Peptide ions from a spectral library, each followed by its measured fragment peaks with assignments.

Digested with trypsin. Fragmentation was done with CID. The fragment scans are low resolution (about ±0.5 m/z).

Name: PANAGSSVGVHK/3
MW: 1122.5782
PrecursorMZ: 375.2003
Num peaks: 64
129.1 3 y1-H2O
141.2 4 a2
147.2 3 y1
159.2 5
169.1 6 b2
186.1 4
206.2 5
220.8 6
226.6 4
237.2 2
238.2 3
240.4 3
248.1 2
249.7 2
283.3 11 b3
284.3 19 y2
285.2 2
294.2 4
296.3 3
297.0 7
383.3 5 y3
385.9 2
394.3 8 b5-NH3
411.2 6 b5
412.4 5
421.4 8 y9(2+)
422.3 11 y4-H2O
423.3 2
440.3 100 y4
441.3 20 y4+i
451.5 3
460.6 6
463.1 6
469.4 10 y10-H2O(2+)
470.3 3
475.2 4
478.5 36 y10(2+)
479.4 3
480.3 11 b11-H2O(2+) or b6-H2O
481.2 6
482.2 2
489.4 14 b11(2+)
496.3 3
498.3 8 b6
505.0 11 y11-H2O(2+)
505.8 2
513.9 36 y11(2+)
514.9 4
532.2 3
539.3 19 y5
540.3 5 y5+i
548.2 3
549.2 6
550.2 9
551.2 3
567.2 18 b7-H2O
568.2 14
585.3 10 b7
586.3 3 b7+i
626.4 9 y6
660.4 2
713.6 4
770.5 4 y8
771.5 2 y8+i
Chance of being right: 99%

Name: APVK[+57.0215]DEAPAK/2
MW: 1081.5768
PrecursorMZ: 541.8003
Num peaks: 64
169.1 20 b2
218.2 7 y2
250.3 11 b3-H2O
268.2 11 b3
297.3 9 y3-H2O
302.2 9
315.2 76 y3
316.3 11
341.3 8
367.6 7
369.3 12
382.4 17
383.3 8
386.3 80 y4
387.3 16 y4+i
400.4 9
403.1 7
408.3 36 y7(2+)
409.0 16
410.4 11
416.6 11
448.4 11
449.5 20
451.5 7
453.4 27 b4
454.4 12
455.3 8
456.3 9
457.7 54 y8(2+)
458.4 30
459.6 18
460.4 13
462.0 14
462.9 40
463.9 45
464.9 16
466.1 13
568.3 55 b5
569.3 7 b5+i
626.4 12
630.3 89 y6
631.3 26 y6+i
651.0 10
669.3 34
697.4 80 b6
698.3 20 b6+i
723.4 8
739.4 9
740.4 8
750.4 10 b7-H2O
768.4 74 b7
769.4 27 b7+i
770.4 12
782.5 12
815.5 100 y7
816.5 42 y7+i
865.5 13 b8
866.6 8 b8+i
914.5 46 y8
915.6 22 y8+i
936.5 40 b9
937.5 25 b9+i
954.6 8
981.5 61
Chance of being right: 90%